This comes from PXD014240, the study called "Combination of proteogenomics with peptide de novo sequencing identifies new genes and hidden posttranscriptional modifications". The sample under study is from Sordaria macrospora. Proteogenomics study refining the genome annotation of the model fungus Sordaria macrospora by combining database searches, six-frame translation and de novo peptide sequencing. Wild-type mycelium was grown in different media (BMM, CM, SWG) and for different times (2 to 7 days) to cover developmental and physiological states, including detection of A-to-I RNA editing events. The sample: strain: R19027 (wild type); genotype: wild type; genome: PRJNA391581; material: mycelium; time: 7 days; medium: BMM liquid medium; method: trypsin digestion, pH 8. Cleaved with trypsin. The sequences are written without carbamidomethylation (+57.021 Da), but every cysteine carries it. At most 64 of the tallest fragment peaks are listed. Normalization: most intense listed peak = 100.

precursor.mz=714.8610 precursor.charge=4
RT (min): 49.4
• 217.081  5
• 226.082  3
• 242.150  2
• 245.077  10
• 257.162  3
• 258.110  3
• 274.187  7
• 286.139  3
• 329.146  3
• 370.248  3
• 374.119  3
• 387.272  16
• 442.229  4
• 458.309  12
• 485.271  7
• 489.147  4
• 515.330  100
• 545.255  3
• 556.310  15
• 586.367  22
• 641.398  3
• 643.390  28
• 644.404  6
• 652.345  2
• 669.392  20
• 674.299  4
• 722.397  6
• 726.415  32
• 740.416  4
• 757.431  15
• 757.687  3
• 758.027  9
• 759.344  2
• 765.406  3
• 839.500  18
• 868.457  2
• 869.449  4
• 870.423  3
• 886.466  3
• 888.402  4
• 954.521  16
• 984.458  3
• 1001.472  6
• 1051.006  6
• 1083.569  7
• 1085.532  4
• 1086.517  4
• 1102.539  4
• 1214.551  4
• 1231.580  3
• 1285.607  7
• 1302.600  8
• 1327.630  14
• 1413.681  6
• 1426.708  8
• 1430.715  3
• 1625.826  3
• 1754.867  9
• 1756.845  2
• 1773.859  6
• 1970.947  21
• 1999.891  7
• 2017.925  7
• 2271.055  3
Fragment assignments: y2 +VR = 274.19, y3 +I = 387.27, y4 +A = 458.31, y5 +G = 515.33, y6 +A = 586.37, y7 +G = 643.39, y8 +N = 757.43, y9 +E = 886.47, y11 +TD = 1102.54, y12 +E = 1231.58, y14 +KA = 1430.72, y15^2 +V = 765.41, y17 +ED = 1773.86, y19 +DE = 2017.93, b4 = 370.25, b5 +D = 485.27, b6 +A = 556.31, b7 +L = 669.39, b8 +G = 726.42, b9 +L = 839.50, b10 +D = 954.52, b11 +E = 1083.57, b13 +ED = 1327.63, b14 +V = 1426.71, b16 +KA = 1625.83, b17 +E = 1754.87, b19 +TD = 1970.95, b22 +ENG = 2271.06, b22^3 = 757.69, y2-17 = 257.16, y8-17 = 740.42, y9-18 = 868.46, y9-17 = 869.45, y10-17 = 984.46, y11-17 = 1085.53, y12-17 = 1214.55, y13-17 = 1285.61, y14-17 = 1413.68, y17-17 = 1756.85, y19-18 = 1999.89, a7 = 641.40, int TD = 217.08, int VAA = 242.15, int DE = 245.08, int AAD = 258.11, int GLD = 286.14, int AADA = 329.15, int DEE = 374.12, int DEED = 489.15
Top hit: KVAADALGLDEEDVKAETDENGAGAIVR
Chance of being right: 0.99
Could also be: none
Calculated monoisotopic mass: 2855.4149 Da | Mass error: +0.0 ppm | Backbone bonds with an ion: 20 of 27 | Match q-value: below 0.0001 | Protein match: Transcription elongation factor Spt6 (SMACR_06525, A0A8S8ZCZ9) | Measured neutral mass: 2855.415 Da | Residues whose order the peaks leave open: K1-A4, E12-D13, K15-A16, T18-D19, V27-R28